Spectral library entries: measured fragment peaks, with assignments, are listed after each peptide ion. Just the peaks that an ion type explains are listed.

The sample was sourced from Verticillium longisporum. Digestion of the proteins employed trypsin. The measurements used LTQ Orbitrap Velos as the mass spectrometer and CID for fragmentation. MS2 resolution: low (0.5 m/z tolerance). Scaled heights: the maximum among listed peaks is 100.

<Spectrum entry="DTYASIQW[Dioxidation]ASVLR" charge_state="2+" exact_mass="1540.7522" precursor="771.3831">
<mz>288.32 362.05 380.17 387.49 451.21 474.37 520.21 538.41 545.24 633.33 651.14 654.47 663.51 761.32 763.46 891.56 979.28 997.44 1004.54 1050.41 1068.35 1091.80 1137.50 1155.33 1162.70 1254.43 1367.49</mz>
<intensity>65 9 6 22 21 62 6 9 34 44 16 13 35 9 27 100 9 19 32 12 39 73 12 27 36 79 46</intensity>
<ann>"y2" "b3-H2O" "b3" "y3" "b4" "y4" "b5-H2O" "b5" "y5" "b6-H2O" "b6" "y11-H2O^2" "y11^2" "b7-H2O" "y6" "y7" "b8-H2O" "b8" "y8" "b9-H2O" "b9" "y9" "b10-H2O" "b10" "y10" "b11" "b12"</ann>
</Spectrum>
Estimated confidence: fairly confident, 90%